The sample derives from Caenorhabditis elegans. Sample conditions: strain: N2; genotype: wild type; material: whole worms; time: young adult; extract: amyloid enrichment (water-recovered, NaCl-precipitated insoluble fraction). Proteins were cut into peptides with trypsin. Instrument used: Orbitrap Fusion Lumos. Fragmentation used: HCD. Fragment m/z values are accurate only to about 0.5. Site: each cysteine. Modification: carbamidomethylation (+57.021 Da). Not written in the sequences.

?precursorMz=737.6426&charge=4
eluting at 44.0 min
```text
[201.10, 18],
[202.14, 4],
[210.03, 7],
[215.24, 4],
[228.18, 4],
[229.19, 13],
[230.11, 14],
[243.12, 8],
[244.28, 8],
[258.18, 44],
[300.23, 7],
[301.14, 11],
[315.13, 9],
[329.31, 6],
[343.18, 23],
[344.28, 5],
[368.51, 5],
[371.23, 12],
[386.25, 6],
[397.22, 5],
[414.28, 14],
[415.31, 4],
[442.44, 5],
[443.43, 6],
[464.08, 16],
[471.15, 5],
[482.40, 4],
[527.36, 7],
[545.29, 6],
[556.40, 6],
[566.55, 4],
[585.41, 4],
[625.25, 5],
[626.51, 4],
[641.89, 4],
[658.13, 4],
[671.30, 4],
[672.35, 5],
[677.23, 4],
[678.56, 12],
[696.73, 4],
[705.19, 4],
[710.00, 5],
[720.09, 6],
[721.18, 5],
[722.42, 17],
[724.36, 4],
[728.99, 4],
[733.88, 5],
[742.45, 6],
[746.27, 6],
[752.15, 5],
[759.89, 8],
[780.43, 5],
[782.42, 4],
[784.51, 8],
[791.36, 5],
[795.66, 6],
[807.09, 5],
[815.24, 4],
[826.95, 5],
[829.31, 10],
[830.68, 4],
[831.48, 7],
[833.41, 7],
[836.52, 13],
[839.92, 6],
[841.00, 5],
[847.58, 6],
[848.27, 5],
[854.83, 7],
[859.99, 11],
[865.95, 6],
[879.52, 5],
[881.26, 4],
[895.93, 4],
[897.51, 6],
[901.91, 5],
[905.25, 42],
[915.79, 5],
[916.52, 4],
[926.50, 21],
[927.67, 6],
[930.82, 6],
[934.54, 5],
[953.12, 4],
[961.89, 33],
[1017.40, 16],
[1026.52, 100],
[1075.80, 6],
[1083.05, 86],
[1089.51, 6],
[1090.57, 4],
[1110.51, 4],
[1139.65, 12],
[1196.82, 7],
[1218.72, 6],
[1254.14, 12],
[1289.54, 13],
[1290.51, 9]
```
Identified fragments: 315.13: y3 +APK, 556.40: y5 +IK, 742.45: y6 +W, 829.31: y7 +S, 926.50: y8 +P, 464.08: y8++, 1089.51: y9 +Y, 1218.72: y10 +E, 847.58: y14++, 905.25: y15++ +D, 961.89: y16++ +I, 1083.05: y18++ +IE, 722.42: y18+++, 1254.14: y21++ +DNL, 859.99: y22+++ +A, 258.18: b3 +AAD, 371.23: b4 +L, 671.30: b7 +ADN, 897.51: b9 +LI, 1139.65: b11 +EI, 230.11: a3, 343.18: a4, 414.28: a5, 1017.40: y17-H2O++ or y17-NH3++, 1026.52: b10 or y17++, 1289.54: y11 or y22++, 927.67: y8 13C, 1090.57: y9 13C
Best match: AADLADNLIEIDLYKAEYPSWIKAPK, probability 99%
Formula: C137H211N31O41; Calculated monoisotopic mass: 2946.5379 Da; Share of listed intensity explained: 57%; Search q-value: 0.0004; Source protein: Histidine phosphatase family protein (acp-6, Q9GUF2); Protein's organism: Caenorhabditis elegans; Precursor neutral mass: 2946.541 Da; Residues the ladder does not order: A1-D3, D6-N7, L13-A16, I22-K23, A24-K26